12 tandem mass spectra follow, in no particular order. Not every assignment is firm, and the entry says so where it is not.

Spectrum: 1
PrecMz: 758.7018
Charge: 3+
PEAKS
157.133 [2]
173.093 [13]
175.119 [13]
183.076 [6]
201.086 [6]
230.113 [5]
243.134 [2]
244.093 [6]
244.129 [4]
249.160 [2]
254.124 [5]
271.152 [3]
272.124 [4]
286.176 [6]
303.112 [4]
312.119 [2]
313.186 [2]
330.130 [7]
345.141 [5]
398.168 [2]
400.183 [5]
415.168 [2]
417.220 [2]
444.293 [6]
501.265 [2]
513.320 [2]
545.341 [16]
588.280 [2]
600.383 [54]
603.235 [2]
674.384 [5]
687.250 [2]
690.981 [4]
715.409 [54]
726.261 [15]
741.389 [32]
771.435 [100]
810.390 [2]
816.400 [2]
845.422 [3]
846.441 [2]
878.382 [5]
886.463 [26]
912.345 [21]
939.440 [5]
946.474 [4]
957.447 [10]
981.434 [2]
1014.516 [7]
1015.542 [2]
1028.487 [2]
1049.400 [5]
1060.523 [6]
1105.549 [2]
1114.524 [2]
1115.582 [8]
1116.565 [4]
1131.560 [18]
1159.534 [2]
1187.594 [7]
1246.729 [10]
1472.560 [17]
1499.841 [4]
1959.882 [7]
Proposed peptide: EAELEKQEMATQDPETGVIR [very strong, 99%]
Formula: C94H156N26O37S
From protein: GDT1 family protein (NEMVEDRAFT_v1g146969, A7T5P3)
Species: Nematostella vectensis
Neutral mass: 2273.084 Da
Peak assignments: 175.119 y1 | 444.293 y4 | 545.341 y5 | 674.384 y6 | 771.435 y7 | 886.463 y8 | 1014.516 y9 | 201.086 b2 | 330.130 b3 | 957.447 b8 | 1159.534 b10 | 183.076 b2-H2O | 312.119 b3-H2O | 939.440 b8-H2O | 173.093 a2 | 230.113 internal-TQ | 243.134 internal-EL | 244.093 internal-QD | 345.141 internal-TQD

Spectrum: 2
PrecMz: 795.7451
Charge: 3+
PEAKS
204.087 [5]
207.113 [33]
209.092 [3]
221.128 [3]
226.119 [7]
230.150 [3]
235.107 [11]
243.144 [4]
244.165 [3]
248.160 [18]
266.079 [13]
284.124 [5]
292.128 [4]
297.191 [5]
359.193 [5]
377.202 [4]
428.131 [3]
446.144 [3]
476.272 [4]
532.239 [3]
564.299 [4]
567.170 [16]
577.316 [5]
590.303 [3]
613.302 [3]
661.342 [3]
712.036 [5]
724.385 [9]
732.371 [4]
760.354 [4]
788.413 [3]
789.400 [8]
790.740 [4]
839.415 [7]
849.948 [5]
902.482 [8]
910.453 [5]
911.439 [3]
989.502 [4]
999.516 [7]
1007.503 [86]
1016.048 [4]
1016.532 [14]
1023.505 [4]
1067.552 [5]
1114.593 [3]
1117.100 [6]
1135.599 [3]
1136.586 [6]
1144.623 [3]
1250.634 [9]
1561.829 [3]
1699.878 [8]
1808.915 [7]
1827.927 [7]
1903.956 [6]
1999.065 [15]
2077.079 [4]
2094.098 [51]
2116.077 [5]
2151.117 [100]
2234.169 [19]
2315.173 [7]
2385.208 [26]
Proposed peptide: AYGPGLQHAQLNKPADFTVETK [very strong, 99%]
Formula: C107H165N29O33
From protein: Calponin-homology (CH) domain-containing protein (NEMVEDRAFT_v1g239614, A7RNL3)
Species: Nematostella vectensis
Neutral mass: 2384.213 Da
Peak assignments: 248.160 y2 | 377.202 y3 | 476.272 y4 | 577.316 y5 | 724.385 y6 | 839.415 y7 | 910.453 y8 | 1007.503 y9 | 1135.599 y10 | 1561.829 y14 | 849.948 y15(2+) | 2094.098 y19 | 2151.117 y20 | 235.107 b2 | 292.128 b3 | 1023.505 b10 | 1136.586 b11 | 1250.634 b12 | 1808.915 b17 | 230.150 y2-H2O | 359.193 y3-H2O | 989.502 y9-H2O | 2077.079 y19-NH3 | 1067.552 y20-NH3(2+) | 207.113 a2 | 2385.208 prec | 243.144 internal-NK | 284.124 internal-PAD | 297.191 internal-KPA | 532.239 internal-PADFT

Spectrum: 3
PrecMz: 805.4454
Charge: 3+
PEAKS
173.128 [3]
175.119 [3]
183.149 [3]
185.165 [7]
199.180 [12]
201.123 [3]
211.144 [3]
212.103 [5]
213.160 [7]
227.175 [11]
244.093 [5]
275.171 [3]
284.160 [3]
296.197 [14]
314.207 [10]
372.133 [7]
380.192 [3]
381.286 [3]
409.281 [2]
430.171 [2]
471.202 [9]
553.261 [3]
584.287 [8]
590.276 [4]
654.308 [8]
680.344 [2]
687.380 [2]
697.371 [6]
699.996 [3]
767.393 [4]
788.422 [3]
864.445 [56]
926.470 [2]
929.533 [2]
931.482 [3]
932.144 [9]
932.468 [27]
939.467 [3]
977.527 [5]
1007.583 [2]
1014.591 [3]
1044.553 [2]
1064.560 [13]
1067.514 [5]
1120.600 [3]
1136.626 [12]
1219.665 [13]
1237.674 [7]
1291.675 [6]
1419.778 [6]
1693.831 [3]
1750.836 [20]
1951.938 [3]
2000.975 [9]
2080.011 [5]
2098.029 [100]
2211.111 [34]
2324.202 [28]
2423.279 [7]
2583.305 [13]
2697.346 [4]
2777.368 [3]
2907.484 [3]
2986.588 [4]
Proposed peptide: VLATIATHSLETLSLPLTYDAGK [strong, 85%] / VLTAIATHSLETLSLPLTYDAGK [very weak, 15%]
Formula: C109H180N26O35
From protein: Leucine-rich repeat-containing protein 47 (NEMVEDRAFT_v1g203816, A7RY02)
Species: Nematostella vectensis
Neutral mass: 2413.314 Da
Peak assignments (best match): 275.171 y3 | 553.261 y5 | 654.308 y6 | 767.393 y7 | 864.445 y8 | 977.527 y9 | 1064.560 y10 | 213.160 b2 | 1007.583 b10 | 1136.626 b11 | 1237.674 b12 | 1219.665 b12-H2O | 1419.778 b14-H2O | 185.165 a2 | 244.093 internal-DAG | 296.197 internal-LSL-H2O | 314.207 internal-LSL

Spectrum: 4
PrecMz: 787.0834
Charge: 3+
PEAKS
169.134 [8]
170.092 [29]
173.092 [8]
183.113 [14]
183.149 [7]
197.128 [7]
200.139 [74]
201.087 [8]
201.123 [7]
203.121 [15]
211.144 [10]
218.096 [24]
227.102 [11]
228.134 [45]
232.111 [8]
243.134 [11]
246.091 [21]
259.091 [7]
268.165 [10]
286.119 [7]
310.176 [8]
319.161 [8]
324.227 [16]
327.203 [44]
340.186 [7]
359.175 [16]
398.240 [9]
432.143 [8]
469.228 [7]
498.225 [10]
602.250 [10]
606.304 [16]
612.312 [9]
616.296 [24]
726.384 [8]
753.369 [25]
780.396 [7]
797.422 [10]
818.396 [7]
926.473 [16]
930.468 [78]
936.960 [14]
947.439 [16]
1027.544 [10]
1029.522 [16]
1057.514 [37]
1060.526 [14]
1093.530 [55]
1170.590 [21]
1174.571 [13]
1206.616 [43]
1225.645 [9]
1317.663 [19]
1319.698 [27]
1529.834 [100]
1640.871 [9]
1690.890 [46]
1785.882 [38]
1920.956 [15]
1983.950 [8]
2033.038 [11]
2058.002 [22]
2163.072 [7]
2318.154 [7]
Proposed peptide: NLVAMTAEPLLLYPTHYIGDK [strong, 90%]
Formula: C109H171N25O31S
From protein: Glycosyl transferase family 25 domain-containing protein (NEMVEDRAFT_v1g229027, A7RYV3)
Species: Nematostella vectensis
Neutral mass: 2358.228 Da
Peak assignments: 319.161 y3 | 930.468 y8 | 1093.530 y9 | 1206.616 y10 | 1319.698 y11 | 1529.834 y13 | 2033.038 y18 | 228.134 b2 | 327.203 b3 | 398.240 b4 | 1640.871 y14-H2O | 310.176 b3-NH3 | 612.312 b6-H2O | 200.139 a2 | 173.092 internal-TA | 183.149 internal-PL-CO | 201.087 internal-AE | 211.144 internal-PL | 227.102 internal-EP | 324.227 internal-PLL | 340.186 internal-EPL

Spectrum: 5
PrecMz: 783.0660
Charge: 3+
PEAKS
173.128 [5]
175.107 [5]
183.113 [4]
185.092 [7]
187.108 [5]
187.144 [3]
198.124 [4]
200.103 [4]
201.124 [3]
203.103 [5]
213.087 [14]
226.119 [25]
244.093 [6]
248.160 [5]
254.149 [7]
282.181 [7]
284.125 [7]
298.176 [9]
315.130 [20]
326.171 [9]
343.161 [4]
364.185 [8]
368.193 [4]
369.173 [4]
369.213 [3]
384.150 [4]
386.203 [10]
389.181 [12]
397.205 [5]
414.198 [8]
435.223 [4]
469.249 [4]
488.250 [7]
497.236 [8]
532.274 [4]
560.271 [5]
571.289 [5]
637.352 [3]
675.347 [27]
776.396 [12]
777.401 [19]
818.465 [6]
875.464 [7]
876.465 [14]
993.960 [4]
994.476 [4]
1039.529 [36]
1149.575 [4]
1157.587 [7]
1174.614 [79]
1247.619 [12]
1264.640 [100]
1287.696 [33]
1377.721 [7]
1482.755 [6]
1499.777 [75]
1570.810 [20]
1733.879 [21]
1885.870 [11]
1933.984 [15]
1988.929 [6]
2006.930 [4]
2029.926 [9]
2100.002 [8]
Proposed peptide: AGADVSIYAPDIPQMHVINHAK [strong, 90%]
Formula: C104H163N29O31S
Neutral mass: 2346.176 Da
Peak assignments: 469.249 y4 | 818.465 y7 | 1174.614 y10 | 1287.696 y11 | 1499.777 y13 | 1570.810 y14 | 1733.879 y15 | 1933.984 y17 | 200.103 b3 | 315.130 b4 | 414.198 b5 | 201.124 y2-NH3 | 1157.587 y10-NH3 | 1482.755 y13-NH3 | 386.203 a5 | 244.093 internal-GAD | 284.125 internal-APD | 326.171 internal-PDI | 343.161 internal-GADV | 364.185 internal-SIY | 397.205 internal-APDI | 435.223 internal-SIYA

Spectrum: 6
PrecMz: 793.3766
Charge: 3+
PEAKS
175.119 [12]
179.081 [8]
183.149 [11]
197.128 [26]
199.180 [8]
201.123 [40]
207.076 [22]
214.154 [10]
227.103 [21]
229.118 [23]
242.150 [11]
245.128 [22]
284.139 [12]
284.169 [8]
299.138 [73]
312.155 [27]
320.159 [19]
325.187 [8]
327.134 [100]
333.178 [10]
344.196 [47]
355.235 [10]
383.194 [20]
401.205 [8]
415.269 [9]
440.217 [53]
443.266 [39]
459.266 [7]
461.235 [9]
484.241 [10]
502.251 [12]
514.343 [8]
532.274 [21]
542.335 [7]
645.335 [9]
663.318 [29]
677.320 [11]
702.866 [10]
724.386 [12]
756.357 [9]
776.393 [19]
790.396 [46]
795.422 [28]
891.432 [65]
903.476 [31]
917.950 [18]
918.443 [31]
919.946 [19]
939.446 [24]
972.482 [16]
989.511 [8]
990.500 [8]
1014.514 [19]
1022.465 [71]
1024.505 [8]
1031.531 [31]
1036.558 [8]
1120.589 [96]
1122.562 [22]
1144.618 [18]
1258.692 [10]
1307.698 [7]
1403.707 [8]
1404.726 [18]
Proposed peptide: DLTATPINSSEQVMDLMAQGEK [strong, 90%]
Formula: C98H164N26O38S2
From protein: Centromere-associated protein E (NEMVEDRAFT_v1g194682, A7SY31)
Species: Nematostella vectensis
Neutral mass: 2377.108 Da
Peak assignments: 333.178 y3 | 461.235 y4 | 532.274 y5 | 663.318 y6 | 776.393 y7 | 891.432 y8 | 1022.465 y9 | 229.118 b2 | 401.205 b4 | 502.251 b5 | 312.155 b3-H2O | 383.194 b4-H2O | 484.241 b5-H2O | 201.123 a2 | 325.187 internal-PIN

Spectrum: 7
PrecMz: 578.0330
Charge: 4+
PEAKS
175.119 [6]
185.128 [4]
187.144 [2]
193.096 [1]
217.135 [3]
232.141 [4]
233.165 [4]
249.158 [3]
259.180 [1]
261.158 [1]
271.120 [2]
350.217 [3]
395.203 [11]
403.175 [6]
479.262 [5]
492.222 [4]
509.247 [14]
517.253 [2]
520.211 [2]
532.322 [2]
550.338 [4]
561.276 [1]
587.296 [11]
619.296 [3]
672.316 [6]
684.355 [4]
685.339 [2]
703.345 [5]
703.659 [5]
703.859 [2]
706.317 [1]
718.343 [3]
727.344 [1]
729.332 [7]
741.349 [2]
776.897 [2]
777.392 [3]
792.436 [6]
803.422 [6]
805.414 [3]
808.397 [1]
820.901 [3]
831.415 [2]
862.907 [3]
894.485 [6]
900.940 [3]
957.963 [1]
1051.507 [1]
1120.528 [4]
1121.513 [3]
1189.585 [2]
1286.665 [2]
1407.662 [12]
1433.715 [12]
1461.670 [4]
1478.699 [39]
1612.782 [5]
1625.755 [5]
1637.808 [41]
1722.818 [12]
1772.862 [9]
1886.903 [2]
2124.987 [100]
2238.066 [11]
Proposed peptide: AIMRDPFAMRPFFGYNYGR [very strong, 99%]
Formula: C107H153N29O25S2
From protein: phosphoenolpyruvate carboxykinase (GTP) (NEMVEDRAFT_v1g103590, A7S418)
Species: Nematostella vectensis
Neutral mass: 2308.103 Da
Peak assignments: 175.119 y1 | 232.141 y2 | 395.203 y3 | 509.247 y4 | 672.316 y5 | 729.332 y6 | 1120.528 y9 | 1407.662 y11 | 1478.699 y12 | 1625.755 y13 | 1722.818 y14 | 2124.987 y17 | 2238.066 y18 | 185.128 b2 | 587.296 b5 | 684.355 b6 | 831.415 b7 | 517.253 b9(2+) | 1189.585 b10 | 1286.665 b11 | 1433.715 b12 | 1637.808 b14 | 900.940 b15(2+) | 957.963 b16(2+) | 492.222 y4-NH3 | 1461.670 y12-NH3 | 803.422 a7 | 403.175 internal-MRD

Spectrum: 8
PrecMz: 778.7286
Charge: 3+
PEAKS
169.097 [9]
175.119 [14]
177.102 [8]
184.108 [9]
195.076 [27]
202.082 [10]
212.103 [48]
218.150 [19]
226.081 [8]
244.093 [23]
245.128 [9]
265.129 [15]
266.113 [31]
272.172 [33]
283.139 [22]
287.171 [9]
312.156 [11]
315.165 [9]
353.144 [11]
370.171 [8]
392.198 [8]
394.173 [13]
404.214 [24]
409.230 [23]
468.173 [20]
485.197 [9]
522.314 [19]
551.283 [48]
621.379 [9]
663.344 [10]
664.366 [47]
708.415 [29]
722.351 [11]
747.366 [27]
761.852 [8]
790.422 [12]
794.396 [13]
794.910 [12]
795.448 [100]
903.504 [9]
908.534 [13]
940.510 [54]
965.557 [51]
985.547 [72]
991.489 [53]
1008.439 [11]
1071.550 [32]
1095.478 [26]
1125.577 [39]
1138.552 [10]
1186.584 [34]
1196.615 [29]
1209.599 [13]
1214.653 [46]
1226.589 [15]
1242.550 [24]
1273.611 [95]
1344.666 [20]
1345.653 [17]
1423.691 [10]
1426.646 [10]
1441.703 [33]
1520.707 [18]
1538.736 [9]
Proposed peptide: GFKGEDLPFFAC(cam)GISSVIHPR [very strong, 99%]
Formula: C107H160N28O29S
From protein: coproporphyrinogen oxidase (NEMVEDRAFT_v1g229388, A7S4S5)
Species: Nematostella vectensis
Neutral mass: 2333.164 Da
Peak assignments: 175.119 y1 | 272.172 y2 | 409.230 y3 | 522.314 y4 | 621.379 y5 | 708.415 y6 | 795.448 y7 | 908.534 y8 | 965.557 y9 | 1125.577 y10 | 1196.615 y11 | 747.366 b7 | 991.489 b9 | 1138.552 b10 | 1209.599 b11 | 1426.646 b13 | 392.198 y3-NH3 | 663.344 y12-H2O(2+) | 761.852 b14-NH3(2+) | 177.102 a2 | 315.165 internal-KGE

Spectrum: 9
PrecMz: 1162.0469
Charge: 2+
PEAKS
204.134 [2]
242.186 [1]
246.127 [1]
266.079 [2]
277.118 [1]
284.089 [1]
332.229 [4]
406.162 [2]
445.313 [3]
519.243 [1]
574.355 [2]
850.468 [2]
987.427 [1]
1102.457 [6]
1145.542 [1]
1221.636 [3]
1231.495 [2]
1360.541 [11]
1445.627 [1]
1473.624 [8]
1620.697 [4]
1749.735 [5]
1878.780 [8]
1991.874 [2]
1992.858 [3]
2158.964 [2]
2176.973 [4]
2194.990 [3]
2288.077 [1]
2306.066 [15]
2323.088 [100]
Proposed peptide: C(cam)LANNREEDEEIFEELKGK [very strong, 99%]
Formula: C97H155N27O37S
From protein: ADF-H domain-containing protein (NEMVEDRAFT_v1g236760, A7RYS8)
Species: Nematostella vectensis
Neutral mass: 2322.079 Da
Peak assignments: 204.134 y2 | 332.229 y3 | 445.313 y4 | 574.355 y5 | 850.468 y7 | 1221.636 y10 | 987.427 b8 | 1102.457 b9 | 1231.495 b10 | 1360.541 b11 | 1473.624 b12 | 1620.697 b13 | 1749.735 b14 | 1878.780 b15 | 1991.874 b16 | 2176.973 b18 | 2158.964 b18-H2O | 246.127 a2 | 1445.627 a12 | 2323.088 prec | 406.162 internal-FEE | 519.243 internal-EEIF

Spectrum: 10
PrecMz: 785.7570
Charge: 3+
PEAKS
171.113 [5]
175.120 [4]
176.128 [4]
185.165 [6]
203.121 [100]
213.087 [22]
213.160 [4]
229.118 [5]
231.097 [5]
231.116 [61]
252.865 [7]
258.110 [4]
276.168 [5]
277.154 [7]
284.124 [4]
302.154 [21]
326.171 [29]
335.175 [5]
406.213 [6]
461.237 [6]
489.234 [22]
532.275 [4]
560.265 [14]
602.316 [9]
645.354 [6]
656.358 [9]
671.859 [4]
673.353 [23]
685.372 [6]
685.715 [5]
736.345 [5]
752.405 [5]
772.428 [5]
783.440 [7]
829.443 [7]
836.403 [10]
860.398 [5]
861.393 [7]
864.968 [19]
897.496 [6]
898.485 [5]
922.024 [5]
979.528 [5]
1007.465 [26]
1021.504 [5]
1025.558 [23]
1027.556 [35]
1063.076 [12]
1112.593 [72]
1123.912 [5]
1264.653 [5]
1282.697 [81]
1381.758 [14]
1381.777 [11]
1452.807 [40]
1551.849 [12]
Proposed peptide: MVAPDLYIAVGISGAIQHLAGMK [very strong, 99%]
Formula: C106H175N27O29S2
From protein: Electron transfer flavoprotein subunit alpha (NEMVEDRAFT_v1g181047, A7RR94)
Species: Nematostella vectensis
Neutral mass: 2354.249 Da
Peak assignments: 335.175 y3 | 406.213 y4 | 656.358 y6 | 897.496 y8 | 1025.558 y10 | 1112.593 y11 | 1282.697 y13 | 1381.758 y14 | 1452.807 y15 | 783.440 y16(2+) | 864.968 y17(2+) | 1027.556 y20(2+) | 685.372 y20(3+) | 1063.076 y21(2+) | 231.116 b2 | 302.154 b3 | 203.121 a2 | 171.113 internal-VA | 213.087 internal-PD | 229.118 internal-DL | 277.154 internal-LY | 284.124 internal-APD | 326.171 internal-PDL | 489.234 internal-PDLY | 602.316 internal-PDLYI | 673.353 internal-PDLYIA

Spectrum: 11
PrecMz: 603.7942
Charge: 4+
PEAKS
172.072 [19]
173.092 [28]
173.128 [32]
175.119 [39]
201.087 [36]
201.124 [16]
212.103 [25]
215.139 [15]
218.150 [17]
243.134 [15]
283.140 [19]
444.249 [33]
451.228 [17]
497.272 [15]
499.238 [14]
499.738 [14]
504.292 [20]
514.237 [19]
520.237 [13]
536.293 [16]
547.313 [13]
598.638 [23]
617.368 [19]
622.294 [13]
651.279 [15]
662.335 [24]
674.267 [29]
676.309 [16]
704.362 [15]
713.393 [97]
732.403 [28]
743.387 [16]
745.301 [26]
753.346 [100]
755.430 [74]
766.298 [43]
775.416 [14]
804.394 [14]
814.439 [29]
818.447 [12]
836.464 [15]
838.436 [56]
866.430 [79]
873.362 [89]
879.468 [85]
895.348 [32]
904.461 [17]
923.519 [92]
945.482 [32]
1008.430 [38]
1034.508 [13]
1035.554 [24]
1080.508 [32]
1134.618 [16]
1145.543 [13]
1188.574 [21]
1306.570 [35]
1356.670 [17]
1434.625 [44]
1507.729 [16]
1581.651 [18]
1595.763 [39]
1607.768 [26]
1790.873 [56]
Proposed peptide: GIHGEHSVSTGEDAGVFDISNKR [strong, 90%]
Formula: C101H158N32O37
Neutral mass: 2411.148 Da
Peak assignments: 175.119 y1 | 504.292 y4 | 617.368 y5 | 732.403 y6 | 879.468 y7 | 1035.554 y9 | 1595.763 y15 | 1306.570 b13 | 1434.625 b15

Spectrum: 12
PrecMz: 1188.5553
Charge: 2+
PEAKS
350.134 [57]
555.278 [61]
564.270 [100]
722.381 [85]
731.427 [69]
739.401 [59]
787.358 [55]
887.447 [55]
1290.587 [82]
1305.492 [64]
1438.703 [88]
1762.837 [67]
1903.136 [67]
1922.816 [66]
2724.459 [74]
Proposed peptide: ITYADIDFFC(cam)FFNGFINSGK [weak, 60%]
Neutral mass: 2375.096 Da
Peak assignments: 722.381 y7 | 1290.587 y11 | 564.270 b5 | 350.134 internal-YAD

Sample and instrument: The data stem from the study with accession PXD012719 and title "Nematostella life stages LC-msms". The sample was sourced from Nematostella vectensis. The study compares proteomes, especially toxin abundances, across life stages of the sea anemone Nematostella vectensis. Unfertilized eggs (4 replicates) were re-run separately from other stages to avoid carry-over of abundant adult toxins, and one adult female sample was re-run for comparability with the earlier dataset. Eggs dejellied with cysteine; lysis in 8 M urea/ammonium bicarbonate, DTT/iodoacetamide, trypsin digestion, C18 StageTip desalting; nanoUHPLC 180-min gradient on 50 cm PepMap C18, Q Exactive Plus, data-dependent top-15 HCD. Enzyme used for proteolysis: trypsin. Processing: isotope clusters collapsed and converted to charge 1; other peaks left as measured.